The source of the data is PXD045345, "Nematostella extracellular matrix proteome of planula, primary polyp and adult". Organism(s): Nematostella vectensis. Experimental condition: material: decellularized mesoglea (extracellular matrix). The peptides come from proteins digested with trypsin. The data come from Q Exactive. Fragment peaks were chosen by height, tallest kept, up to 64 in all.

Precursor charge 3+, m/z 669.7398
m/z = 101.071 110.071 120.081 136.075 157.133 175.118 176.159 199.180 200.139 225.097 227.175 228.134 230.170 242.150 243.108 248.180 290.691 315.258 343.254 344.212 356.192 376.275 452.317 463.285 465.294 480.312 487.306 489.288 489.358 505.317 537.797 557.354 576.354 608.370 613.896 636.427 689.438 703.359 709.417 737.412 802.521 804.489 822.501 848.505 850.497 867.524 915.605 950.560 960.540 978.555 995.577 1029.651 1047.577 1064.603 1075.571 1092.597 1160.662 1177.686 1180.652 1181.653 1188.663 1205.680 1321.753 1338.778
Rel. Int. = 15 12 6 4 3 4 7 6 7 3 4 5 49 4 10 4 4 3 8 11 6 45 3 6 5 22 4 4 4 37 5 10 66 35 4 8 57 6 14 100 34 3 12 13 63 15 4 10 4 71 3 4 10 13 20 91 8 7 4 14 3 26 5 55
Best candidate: [+229.1629]-LHQELQNILLAEK[+229.1629]
ID confidence: confident
Molecular formula: C85[13C]8H157N21[15N]2O25
Precursor error: +2.3 ppm
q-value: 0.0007
From protein: Uncharacterized protein (NEMVEDRAFT_v1g232720, A7S562)
Position in protein: 69-81
Protein's organism: Nematostella vectensis
Precursor neutral mass: 2006.198 Da
Annotation: imm. Q = 101.071; imm. H = 110.071; internal IL-CO = 199.180; internal NI-CO = 200.139; internal IL = 227.175; internal NI = 228.134; tag ion = 230.170; internal LQ = 242.150; internal QN = 243.108; a1 = 315.258; b1 = 343.254; internal LQN = 356.192; y1 = 376.275; a2 = 452.317; b2 = 480.312; y2-H2O = 487.306; y2 = 505.317; b7-H2O++ = 537.797; y3 = 576.354; b3 = 608.370; y4 = 689.438; a4 = 709.417; b4 = 737.412; y5 = 802.521; a5 = 822.501; b5 = 850.497; y6 = 915.605; a6 = 950.560; b6-H2O = 960.540; b6 = 978.555; y7 = 1029.651; a7 = 1064.603; b7-NH3 = 1075.571; b7 = 1092.597; a8 = 1177.686; b8-NH3 = 1188.663; b8 = 1205.680